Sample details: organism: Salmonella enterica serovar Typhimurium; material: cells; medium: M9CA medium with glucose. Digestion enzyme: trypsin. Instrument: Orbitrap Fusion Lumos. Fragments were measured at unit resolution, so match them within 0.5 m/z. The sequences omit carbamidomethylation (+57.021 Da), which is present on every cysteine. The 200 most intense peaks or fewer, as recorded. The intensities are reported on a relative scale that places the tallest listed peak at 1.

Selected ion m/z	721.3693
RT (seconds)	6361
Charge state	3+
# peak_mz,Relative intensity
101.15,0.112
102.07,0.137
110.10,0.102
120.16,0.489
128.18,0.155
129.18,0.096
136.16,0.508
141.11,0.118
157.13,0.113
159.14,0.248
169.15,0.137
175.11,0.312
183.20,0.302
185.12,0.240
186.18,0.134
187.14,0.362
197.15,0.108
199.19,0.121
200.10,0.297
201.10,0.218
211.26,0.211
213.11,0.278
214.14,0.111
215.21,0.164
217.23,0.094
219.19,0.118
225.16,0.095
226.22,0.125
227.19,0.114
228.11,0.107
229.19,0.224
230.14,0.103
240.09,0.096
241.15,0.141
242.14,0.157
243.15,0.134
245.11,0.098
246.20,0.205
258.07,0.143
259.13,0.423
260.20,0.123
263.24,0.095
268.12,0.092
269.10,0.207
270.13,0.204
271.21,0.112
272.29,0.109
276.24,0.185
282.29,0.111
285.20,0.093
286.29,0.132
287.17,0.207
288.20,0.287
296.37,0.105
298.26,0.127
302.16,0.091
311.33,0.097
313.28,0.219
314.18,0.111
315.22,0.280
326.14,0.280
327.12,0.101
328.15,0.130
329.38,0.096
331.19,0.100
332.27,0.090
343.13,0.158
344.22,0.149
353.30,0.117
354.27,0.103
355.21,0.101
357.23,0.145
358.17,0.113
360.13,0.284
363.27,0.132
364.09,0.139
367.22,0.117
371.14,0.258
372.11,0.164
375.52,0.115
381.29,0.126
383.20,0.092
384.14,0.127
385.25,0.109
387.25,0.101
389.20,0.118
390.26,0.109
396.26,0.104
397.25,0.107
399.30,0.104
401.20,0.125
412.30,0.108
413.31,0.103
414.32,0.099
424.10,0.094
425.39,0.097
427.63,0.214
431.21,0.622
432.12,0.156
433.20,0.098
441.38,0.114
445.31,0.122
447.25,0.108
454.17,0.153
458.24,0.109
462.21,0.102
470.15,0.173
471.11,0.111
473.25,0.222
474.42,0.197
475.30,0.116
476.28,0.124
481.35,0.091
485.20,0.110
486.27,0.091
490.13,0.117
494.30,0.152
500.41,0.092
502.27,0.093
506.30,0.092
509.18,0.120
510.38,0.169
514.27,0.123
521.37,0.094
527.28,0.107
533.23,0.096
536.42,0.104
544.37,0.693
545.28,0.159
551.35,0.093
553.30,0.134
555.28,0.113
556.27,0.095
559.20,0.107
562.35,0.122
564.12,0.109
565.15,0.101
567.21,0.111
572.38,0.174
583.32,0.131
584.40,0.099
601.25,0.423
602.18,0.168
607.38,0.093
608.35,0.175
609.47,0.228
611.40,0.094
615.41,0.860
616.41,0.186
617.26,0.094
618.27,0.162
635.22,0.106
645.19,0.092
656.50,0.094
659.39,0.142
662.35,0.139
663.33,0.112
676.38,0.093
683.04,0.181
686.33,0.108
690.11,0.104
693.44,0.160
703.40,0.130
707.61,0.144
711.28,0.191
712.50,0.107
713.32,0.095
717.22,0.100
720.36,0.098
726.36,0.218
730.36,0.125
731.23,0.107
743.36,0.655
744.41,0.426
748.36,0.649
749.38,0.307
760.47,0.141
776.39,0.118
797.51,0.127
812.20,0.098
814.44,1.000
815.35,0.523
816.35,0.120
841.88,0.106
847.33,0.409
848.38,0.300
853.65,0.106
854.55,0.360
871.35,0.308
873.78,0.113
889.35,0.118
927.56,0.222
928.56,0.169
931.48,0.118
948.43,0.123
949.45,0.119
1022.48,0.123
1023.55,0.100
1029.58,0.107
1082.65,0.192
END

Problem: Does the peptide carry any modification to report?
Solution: Yes. Present: an acetaldehyde adduct on the N-terminus and oxidation on M2.

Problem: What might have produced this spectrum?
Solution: [Delta:H(2)C(2)]-LM[Oxidation]GEQFVTGETIAQALANAR [fairly high]

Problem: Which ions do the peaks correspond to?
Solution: 175.11 -> y1 +R, 246.20 -> y2 +A, 360.13 -> y3 +N, 431.21 -> y4 +A, 544.37 -> y5 +L, 615.41 -> y6 +A, 743.36 -> y7 +Q, 814.44 -> y8 +A, 927.56 -> y9 +I, 287.17 -> b2 +[Delta:H(2)C(2)]-LM[Oxidation], 473.25 -> b4 +GE, 601.25 -> b5 +Q, 748.36 -> b6 +F, 847.33 -> b7 +V, 948.43 -> b8 +T, 259.13 -> a2, 120.16 -> imm. F, 432.12 -> y4 isotope, 545.28 -> y5 isotope, 602.18 -> b5 isotope, 616.41 -> y6 isotope, 749.38 -> b6 isotope, 815.35 -> y8 isotope, 928.56 -> y9 isotope

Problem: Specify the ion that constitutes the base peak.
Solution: The peak at m/z 814.44 comes from y8, that is, the last 8 residues (AQALANAR), charge 1+.

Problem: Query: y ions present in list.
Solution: y1, y2, y3, y4, y5, y6, y7, y8 and y9.